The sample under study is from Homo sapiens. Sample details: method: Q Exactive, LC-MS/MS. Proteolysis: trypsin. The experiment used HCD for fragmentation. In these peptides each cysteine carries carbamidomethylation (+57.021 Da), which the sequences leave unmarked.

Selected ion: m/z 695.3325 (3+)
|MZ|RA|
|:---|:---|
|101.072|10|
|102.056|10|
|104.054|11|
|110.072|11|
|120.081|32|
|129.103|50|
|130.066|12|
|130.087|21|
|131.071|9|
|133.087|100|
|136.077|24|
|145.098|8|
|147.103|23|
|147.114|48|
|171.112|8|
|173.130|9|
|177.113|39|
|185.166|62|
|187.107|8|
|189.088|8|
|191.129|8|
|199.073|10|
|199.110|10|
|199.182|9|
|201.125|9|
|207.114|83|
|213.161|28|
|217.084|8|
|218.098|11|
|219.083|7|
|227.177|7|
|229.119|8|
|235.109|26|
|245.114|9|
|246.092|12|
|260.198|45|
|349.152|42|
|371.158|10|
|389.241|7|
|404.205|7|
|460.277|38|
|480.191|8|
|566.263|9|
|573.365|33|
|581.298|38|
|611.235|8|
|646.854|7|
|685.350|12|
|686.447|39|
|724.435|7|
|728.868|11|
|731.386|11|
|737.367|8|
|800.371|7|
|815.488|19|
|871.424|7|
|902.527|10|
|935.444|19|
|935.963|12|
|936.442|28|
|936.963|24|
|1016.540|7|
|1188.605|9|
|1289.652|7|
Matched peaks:
y1 +K 147.114
y2 +I 260.198
y3 +E 389.241
y4 +A 460.277
y5 +L 573.365
y6 +L 686.447
y7 +E 815.488
y8 +S 902.527
y11 +GDN 1188.605
y12 +T 1289.652
y14++ +SP 737.367
b2 +SF 235.109
b3 +N 349.152
b4 +M 480.191
b5 +M 611.235
y1-H2O 129.103
y1-NH3 130.087
y13-NH3++ 685.350
y14-NH3++ 728.868
a2 207.114
int PT-CO 171.112
int SE-CO 189.088
int SE-H2O 199.073
int PT 199.110
int LL-CO 199.182
int SE 217.084
int NM-CO 218.098
int MS 219.083
int LL 227.177
int NM 246.092
int PTGD 371.158
imm E 102.056
imm M 104.054
imm F 120.081
Best hit: SFNMMSPTGDNSELLAEIK, firm, 99%
Calculated mass: 2082.9602 Da | Share of listed intensity explained: 55% | Bonds covered: 14 of 18 | Species: Homo sapiens | Precursor neutral mass: 2082.976 Da | Order not shown by the fragments: S1-F2, S6-P7, G9-N11